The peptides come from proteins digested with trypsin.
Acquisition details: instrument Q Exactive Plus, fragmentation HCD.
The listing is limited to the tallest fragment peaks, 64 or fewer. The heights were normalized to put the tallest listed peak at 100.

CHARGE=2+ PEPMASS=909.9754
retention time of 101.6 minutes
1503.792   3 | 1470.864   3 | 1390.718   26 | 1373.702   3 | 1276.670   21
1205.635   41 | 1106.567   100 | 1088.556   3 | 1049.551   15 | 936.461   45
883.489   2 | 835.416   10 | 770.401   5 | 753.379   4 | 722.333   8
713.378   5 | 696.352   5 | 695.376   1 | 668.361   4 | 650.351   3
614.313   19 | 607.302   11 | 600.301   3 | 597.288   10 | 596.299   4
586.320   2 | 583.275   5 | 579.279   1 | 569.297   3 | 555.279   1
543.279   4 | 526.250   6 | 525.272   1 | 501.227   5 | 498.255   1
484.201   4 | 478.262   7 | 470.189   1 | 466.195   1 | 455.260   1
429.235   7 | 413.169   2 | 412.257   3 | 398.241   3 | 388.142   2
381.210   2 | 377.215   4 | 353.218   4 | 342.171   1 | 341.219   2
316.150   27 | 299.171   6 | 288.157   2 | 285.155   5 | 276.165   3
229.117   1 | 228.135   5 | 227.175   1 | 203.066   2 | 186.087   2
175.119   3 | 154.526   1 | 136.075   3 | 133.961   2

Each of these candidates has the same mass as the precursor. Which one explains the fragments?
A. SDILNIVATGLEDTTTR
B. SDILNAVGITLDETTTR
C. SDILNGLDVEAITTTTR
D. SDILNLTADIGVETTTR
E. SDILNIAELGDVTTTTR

Option B, SDILNAVGITLDETTTR. Matched b and y ions stand at 13 for A, 23 for B, 14 for C, 12 for D and 11 for E.

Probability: 0.99
Peak labels: {"175.119": "y1+", "186.087": "int NA", "203.066": "b2+", "227.175": "int IL", "228.135": "int LN", "229.117": "int DI", "276.165": "y2+", "285.155": "int NAV", "288.157": "a3+", "299.171": "int LNA", "316.150": "b3+", "341.219": "int ILN", "377.215": "y3+", "398.241": "int LNAV", "412.257": "int ILNA", "429.235": "b4+", "478.262": "y4+", "525.272": "y9++", "526.250": "b5-NH3+", "543.279": "b5+", "586.320": "a6+", "596.299": "b6-H2O+", "597.288": "b6-NH3+", "607.302": "y5+", "614.313": "b6+", "695.376": "b7-H2O+", "696.352": "b7-NH3+", "713.378": "b7+", "722.333": "y6+", "753.379": "b8-NH3+", "770.401": "b8+", "835.416": "y7+", "883.489": "b9+", "936.461": "y8+", "1049.551": "y9+", "1088.556": "y10-H2O+", "1106.567": "y10+", "1205.635": "y11+", "1276.670": "y12+", "1373.702": "y13-NH3+", "1390.718": "y13+", "1503.792": "y14+"}